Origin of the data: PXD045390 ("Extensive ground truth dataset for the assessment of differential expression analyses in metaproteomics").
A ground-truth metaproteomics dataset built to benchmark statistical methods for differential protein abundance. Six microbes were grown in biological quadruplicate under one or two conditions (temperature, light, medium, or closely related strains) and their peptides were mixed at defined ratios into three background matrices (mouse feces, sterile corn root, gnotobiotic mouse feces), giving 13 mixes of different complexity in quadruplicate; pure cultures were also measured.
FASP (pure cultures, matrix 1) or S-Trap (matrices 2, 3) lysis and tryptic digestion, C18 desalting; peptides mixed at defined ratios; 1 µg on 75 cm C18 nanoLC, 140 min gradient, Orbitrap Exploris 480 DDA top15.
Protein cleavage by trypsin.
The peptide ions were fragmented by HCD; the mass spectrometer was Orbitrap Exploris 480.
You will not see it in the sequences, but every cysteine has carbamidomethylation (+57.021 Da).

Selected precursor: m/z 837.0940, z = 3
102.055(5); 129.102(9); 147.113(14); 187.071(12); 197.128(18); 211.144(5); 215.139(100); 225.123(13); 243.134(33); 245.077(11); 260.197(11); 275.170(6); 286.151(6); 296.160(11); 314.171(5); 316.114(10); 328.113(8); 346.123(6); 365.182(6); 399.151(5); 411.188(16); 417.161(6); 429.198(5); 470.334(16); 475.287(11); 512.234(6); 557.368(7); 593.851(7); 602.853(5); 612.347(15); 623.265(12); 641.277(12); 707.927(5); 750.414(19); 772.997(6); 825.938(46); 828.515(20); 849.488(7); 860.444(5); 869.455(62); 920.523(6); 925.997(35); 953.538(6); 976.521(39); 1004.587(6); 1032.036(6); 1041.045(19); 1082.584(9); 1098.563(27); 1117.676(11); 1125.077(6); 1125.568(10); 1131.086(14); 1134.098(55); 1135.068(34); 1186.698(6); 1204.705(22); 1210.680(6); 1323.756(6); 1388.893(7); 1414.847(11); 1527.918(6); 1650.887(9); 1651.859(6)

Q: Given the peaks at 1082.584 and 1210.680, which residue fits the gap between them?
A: The gap amounts to 128.096; the matching residue is lysine (K) at residue mass 128.095.

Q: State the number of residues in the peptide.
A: Length: 22 residues.

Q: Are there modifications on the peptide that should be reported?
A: Modifications to report: none.

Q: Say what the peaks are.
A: 147.113: y1; 275.170: y2; 475.287: y4; 612.347: y5; 953.538: y8; 1082.584: y9; 1210.680: y10; 1323.756: y11; 825.938: y14++; 869.455: y15++; 925.997: y16++; 976.521: y17++; 1041.045: y18++; 1098.563: y19++; 243.134: b2; 314.171: b3; 429.198: b4; 129.102: y1-H2O; 860.444: y15-H2O++; 1032.036: y18-H2O++; 1125.077: y20-H2O++; 1125.568: y20-NH3++; 225.123: b2-H2O; 296.160: b3-H2O; 411.188: b4-H2O; 641.277: b6-H2O; 102.055: a1; 215.139: a2; 187.071: int(AD); 245.077: int(DE); 316.114: int(ADE); 328.113: int(PDD); 346.123: int(DET); 417.161: int(ADET)

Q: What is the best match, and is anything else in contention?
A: EIADETLSPDDLKEDLIHSLQK, probability 0.99
Probably co-isolated: ERPQVPILALSPIIK (2+, m/z 837.52): 260.197: y2; 286.151: b2; 470.334: y4; 557.368: y5; 1004.587: b9; 1117.676: b10; 1204.705: b11; 1388.893: y13; 1414.847: b13; 1527.918: b14